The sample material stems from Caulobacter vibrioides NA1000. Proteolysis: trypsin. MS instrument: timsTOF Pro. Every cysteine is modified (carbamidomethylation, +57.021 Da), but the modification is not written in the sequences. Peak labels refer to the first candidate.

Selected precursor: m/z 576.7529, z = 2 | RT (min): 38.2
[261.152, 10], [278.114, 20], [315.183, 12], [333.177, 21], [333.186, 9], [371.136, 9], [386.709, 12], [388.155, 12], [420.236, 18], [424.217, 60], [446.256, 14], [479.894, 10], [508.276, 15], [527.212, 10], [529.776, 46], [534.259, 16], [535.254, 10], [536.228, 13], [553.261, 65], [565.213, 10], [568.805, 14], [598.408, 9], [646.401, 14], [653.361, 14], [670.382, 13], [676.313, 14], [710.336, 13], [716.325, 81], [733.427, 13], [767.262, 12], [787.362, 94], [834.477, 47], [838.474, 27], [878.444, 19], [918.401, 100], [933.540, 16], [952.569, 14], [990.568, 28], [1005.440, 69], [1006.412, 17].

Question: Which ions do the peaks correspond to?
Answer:
261.152,y2
278.114,internal-YN
424.217,y3
527.212,internal-AYEY
535.254,y4-H2O
536.228,y4-NH3
553.261,y4
716.325,y5
787.362,y6
918.401,y7
1005.440,y8
1006.412,b8

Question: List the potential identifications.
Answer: FSMAYEYNK - 0.99

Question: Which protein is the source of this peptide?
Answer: TonB-dependent outer membrane receptor (CCNA_01155, A0A0H3C8S1), residues 219 to 227.